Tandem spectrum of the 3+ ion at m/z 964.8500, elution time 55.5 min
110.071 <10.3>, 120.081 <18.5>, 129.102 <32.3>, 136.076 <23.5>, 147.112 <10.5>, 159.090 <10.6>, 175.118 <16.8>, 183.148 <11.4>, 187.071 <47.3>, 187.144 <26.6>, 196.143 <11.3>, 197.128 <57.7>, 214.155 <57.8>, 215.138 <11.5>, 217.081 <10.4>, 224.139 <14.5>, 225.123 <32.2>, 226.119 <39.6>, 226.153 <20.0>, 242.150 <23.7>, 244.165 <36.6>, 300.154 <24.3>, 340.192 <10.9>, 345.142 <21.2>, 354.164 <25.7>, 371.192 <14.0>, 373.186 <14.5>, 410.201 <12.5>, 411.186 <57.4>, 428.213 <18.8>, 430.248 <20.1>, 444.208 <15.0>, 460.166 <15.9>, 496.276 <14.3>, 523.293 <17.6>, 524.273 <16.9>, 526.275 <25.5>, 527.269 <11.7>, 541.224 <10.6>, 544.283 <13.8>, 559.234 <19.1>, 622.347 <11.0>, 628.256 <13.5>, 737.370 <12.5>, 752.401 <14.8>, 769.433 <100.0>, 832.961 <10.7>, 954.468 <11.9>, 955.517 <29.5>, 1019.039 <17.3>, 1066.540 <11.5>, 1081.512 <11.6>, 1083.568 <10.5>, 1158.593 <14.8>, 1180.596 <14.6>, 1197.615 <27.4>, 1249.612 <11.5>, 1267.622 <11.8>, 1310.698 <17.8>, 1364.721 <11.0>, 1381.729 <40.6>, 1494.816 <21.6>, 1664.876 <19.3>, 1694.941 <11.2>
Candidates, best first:
1. QLEGLVDTGADVSIIALNQWPKNWPK (99%)
PTMs: none
Theoretical neutral mass: 2891.5181 Da
Explained intensity: 70%
Bonds covered: 16 of 25
Peak identities:
110.071 <10.3> <none>, 120.081 <18.5> <none>, 129.102 <32.3> <y1-H2O>, 136.076 <23.5> <none>, 147.112 <10.5> <y1>, 159.090 <10.6> <imm. W>, 175.118 <16.8> <none>, 183.148 <11.4> <none>, 187.071 <47.3> <EG internal>, 187.144 <26.6> <none>, 196.143 <11.3> <none>, 197.128 <57.7> <none>, 214.155 <57.8> <a2>, 215.138 <11.5> <none>, 217.081 <10.4> <DT internal>, 224.139 <14.5> <b2-H2O>, 225.123 <32.2> <b2-NH3>, 226.119 <39.6> <none>, 226.153 <20.0> <y2-H2O>, 242.150 <23.7> <b2>, 244.165 <36.6> <y2>, 300.154 <24.3> <LEG internal>, 340.192 <10.9> <none>, 345.142 <21.2> <DTGA internal>, 354.164 <25.7> <b3-NH3>, 371.192 <14.0> <b3>, 373.186 <14.5> <none>, 410.201 <12.5> <b4-H2O>, 411.186 <57.4> <b4-NH3>, 428.213 <18.8> <b4>, 430.248 <20.1> <y3>, 444.208 <15.0> <none>, 460.166 <15.9> <none>, 496.276 <14.3> <none>, 523.293 <17.6> <b5-H2O>, 524.273 <16.9> <b5-NH3>, 526.275 <25.5> <y4-H2O>, 527.269 <11.7> <y4-NH3>, 541.224 <10.6> <none>, 544.283 <13.8> <y4>, 559.234 <19.1> <none>, 622.347 <11.0> <b6-H2O>, 628.256 <13.5> <none>, 737.370 <12.5> <b7-H2O>, 752.401 <14.8> <y6-NH3>, 769.433 <100.0> <y6>, 832.961 <10.7> <none>, 954.468 <11.9> <none>, 955.517 <29.5> <y7>, 1019.039 <17.3> <y18++>, 1066.540 <11.5> <y8-NH3>, 1081.512 <11.6> <b11-H2O>, 1083.568 <10.5> <y8>, 1158.593 <14.8> <none>, 1180.596 <14.6> <b12-H2O>, 1197.615 <27.4> <y9>, 1249.612 <11.5> <none>, 1267.622 <11.8> <b13-H2O>, 1310.698 <17.8> <y10>, 1364.721 <11.0> <y11-NH3>, 1381.729 <40.6> <y11>, 1494.816 <21.6> <y12>, 1664.876 <19.3> <none>, 1694.941 <11.2> <y14>

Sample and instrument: The sample: run type: standard. Fragmentation was carried out by HCD. These are synthetic peptides, not a digest.